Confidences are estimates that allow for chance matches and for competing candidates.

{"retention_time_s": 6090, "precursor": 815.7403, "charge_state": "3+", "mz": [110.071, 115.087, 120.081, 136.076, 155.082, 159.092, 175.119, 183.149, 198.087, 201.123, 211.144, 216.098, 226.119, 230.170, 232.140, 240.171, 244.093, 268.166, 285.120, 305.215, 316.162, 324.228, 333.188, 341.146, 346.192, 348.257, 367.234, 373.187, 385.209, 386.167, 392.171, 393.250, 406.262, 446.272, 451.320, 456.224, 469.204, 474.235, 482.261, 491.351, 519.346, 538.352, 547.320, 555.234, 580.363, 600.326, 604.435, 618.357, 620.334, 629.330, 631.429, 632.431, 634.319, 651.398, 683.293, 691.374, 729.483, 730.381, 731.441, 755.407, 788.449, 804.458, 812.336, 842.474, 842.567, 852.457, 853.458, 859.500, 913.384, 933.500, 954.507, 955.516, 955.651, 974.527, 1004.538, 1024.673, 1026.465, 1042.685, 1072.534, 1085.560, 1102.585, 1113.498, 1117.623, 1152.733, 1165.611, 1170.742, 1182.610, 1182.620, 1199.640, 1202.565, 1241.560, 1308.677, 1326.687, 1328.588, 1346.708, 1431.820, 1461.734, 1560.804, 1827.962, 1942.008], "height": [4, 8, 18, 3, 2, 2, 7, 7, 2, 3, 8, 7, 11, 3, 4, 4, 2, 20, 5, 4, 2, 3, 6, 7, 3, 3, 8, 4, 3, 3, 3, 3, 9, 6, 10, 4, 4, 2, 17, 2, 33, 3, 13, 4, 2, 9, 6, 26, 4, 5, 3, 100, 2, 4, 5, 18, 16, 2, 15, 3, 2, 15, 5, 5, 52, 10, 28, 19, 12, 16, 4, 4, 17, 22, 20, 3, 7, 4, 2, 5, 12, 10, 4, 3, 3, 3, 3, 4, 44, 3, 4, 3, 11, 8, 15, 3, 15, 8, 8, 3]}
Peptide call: [+304.2071]-WEALEALSQSLTEQYGC[+57.0215]R
Certainty: firm
Elemental formula: C100[13C]7H166N26[15N]2O35S
Calculated monoisotopic mass: 2444.1967 Da
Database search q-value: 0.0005
Source protein: Family with sequence similarity 98, member C (Fam98c, F1LQ27)
Location: 202-219
Measured neutral mass: 2444.199 Da
Labelled peaks: 136.076 is immonium Y, 159.092 is immonium W, 175.119 is y1, 305.215 is cleaved tag, 392.171 is y3, 555.234 is y4, 620.334 is b2, 683.293 is y5, 691.374 is b3, 804.458 is b4, 812.336 is y6, 913.384 is y7, 933.500 is b5, 1004.538 is b6, 1026.465 is y8, 1113.498 is y9, 1117.623 is b7, 1241.560 is y10, 1328.588 is y11

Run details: The biological source of the sample is Rattus norvegicus. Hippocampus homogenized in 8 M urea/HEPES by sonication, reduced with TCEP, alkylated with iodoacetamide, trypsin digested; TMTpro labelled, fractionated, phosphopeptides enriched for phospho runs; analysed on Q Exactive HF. Sample conditions: material: hippocampus; time: young adult (8 weeks old at start); tmt mix: ethanol gavage and water gavage rats; fraction: 13. Protease used: trypsin. Recorded on Q Exactive HF.